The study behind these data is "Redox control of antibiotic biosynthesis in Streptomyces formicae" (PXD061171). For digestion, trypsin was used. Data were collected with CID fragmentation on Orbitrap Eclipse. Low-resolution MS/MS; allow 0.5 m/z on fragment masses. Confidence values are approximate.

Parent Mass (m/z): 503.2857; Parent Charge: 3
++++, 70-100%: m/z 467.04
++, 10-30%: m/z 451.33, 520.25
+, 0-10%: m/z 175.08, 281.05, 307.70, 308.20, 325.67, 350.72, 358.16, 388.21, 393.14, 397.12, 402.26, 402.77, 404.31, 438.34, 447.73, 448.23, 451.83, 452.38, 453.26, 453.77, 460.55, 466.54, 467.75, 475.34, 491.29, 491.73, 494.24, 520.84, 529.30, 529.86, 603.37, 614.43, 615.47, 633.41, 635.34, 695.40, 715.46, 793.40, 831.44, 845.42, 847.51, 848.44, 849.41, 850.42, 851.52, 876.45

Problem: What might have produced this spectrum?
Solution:
1) [TMTpro]-GASIC[Carbamidomethyl]TYK[TMTpro] [99%]

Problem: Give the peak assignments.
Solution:
| m/z | ion |
|---|---|
| 438.34 | y4(2+) |
| 447.73 | b6(2+) |
| 451.33 | y1 |
| 520.25 | b3 or b7-H2O(2+) |
| 614.43 | y2 |
| 615.47 | y2 M+1 |
| 633.41 | b4 |
| 715.46 | y3 |
| 793.40 | b5 |